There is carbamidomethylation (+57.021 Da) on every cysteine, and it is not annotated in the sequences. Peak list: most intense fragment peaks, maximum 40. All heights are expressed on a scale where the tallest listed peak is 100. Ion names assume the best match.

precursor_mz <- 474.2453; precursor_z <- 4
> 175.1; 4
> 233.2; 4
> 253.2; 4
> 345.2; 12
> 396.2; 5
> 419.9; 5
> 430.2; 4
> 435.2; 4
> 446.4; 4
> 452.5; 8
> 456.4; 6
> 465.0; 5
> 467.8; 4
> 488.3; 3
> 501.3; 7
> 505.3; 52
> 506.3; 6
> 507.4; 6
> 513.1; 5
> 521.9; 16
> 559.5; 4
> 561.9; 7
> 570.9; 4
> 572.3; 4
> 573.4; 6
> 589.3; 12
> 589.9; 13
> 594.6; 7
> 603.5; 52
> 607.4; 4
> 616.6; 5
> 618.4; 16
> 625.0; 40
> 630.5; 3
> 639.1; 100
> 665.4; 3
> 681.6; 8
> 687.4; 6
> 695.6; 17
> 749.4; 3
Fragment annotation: {"y1 +R": 175.1, "y3 +AV": 345.2, "y4 +C": 505.3, "y5 +I": 618.4, "b9++": 521.9, "b10++ +Y": 603.5, "b11++ +A": 639.1, "b12++ +I": 695.6, "y4-NH3": 488.3, "y4 M+1": 506.3}
Call: RVEDRLEGSYAICAVR
Estimated probability: 0.90
Modifications: only the fixed ones; Molecular formula: C79H132N26O26S; Theoretical neutral mass: 1892.9527 Da; Bond coverage: 6 of 15; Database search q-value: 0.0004; Stretches of unproven order: R1-S9, A14-V15

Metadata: Sample conditions: run type: fraction series; organism: Candidatus Nanohaloarchaeum antarcticus with Halorubrum lacusprofundi (enrichment co-culture); material: cells (whole cell protein extract); extract: SDS-PAGE gel slice, in-gel trypsin digest; fraction: gel slice 95-175 kDa. The sample was digested using trypsin. Instrument used: Orbitrap Fusion Lumos. Expect fragment mass errors of up to 0.5 m/z.